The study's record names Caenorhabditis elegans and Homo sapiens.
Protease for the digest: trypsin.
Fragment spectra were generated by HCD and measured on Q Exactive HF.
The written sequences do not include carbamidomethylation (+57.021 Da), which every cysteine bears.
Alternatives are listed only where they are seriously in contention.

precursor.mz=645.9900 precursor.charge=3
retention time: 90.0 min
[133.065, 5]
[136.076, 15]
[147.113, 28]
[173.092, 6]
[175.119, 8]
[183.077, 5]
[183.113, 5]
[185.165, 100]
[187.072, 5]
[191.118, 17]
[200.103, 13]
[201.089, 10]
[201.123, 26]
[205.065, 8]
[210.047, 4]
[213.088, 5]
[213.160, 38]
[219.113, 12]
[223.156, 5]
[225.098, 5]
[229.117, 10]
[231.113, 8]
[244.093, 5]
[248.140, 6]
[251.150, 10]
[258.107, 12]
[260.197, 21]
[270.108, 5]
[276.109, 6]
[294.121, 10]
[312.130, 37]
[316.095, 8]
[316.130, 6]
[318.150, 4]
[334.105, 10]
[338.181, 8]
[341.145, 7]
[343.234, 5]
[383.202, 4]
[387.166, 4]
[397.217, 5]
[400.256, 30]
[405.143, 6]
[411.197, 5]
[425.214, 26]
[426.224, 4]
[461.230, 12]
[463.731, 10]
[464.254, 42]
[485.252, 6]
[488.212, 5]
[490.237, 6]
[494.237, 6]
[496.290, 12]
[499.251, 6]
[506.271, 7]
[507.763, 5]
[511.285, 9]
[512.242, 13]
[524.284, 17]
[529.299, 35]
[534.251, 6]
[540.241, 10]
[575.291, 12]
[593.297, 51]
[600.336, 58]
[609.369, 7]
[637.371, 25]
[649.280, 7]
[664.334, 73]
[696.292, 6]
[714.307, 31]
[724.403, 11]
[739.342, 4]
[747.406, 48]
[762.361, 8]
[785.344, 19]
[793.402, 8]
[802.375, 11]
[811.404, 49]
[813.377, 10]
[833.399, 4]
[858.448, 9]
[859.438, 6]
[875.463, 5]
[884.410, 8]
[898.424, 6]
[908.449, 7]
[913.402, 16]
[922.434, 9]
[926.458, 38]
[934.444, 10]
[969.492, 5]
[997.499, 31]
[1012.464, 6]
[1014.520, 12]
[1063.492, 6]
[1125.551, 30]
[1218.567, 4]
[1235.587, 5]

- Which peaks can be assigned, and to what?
  a2 at 185.165 | y6 at 664.334 | y6-64 at 600.336 | y5 at 593.297 | y7 at 811.404 | y7-64 at 747.406 | y4 at 464.254 | b9 at 926.458 | b2 at 213.160 | int. SSH at 312.130 | y5-64 at 529.299 | b10 at 997.499 | b11 at 1125.551 | y4-64 at 400.256 | y1 at 147.113 | int. LS at 201.123 | int. SSHL at 425.214 | b6 at 637.371 | y2 at 260.197 | b5 at 524.284 | int. FA-28 at 191.118 | int. AQ at 200.103 | y8-18^2 at 461.230 | a5 at 496.290 | y5-18 at 575.291 | int. FA at 219.113 | int. AEG at 258.107 | b7 at 724.403 | b9^2 at 463.731 | int. HL at 251.150 | int. SSH-18 at 294.121 | int. EGM[+15.9949] at 334.105 | int. AE at 201.089 | y8-17 at 922.434 | int. EGM[+15.9949]-18 at 316.095 | int. GM[+15.9949] at 205.065 | int. SHL at 338.181 | a6 at 609.369 | b9-18 at 908.449 | b5-18 at 506.271 | b10^2 at 499.251 | int. AE-28 at 173.092 | int. AEGM[+15.9949] at 405.143 | int. DA at 187.072 | y3-64 at 343.234 | int. LS-18 at 183.113 | y12-64 at 1235.587 | y8-64 at 875.463 | int. AE-18 at 183.077 | b8-18^2 at 397.217 | int. HL-28 at 223.156 | int. SH at 225.098 | int. VSSH at 411.197 | int. GM[+15.9949]L at 318.150

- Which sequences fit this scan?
  LVSSHLSSDAQFAEGM[+15.9949]LK
Estimated probability: 99%

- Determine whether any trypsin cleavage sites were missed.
  None.

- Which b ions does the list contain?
  b2, b5, b6, b7, b9, b10 and b11.

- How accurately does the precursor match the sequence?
  Theory gives m/z 645.9875; the error is then +3.8 ppm.

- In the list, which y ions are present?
  y1, y2, y4, y5, y6 and y7.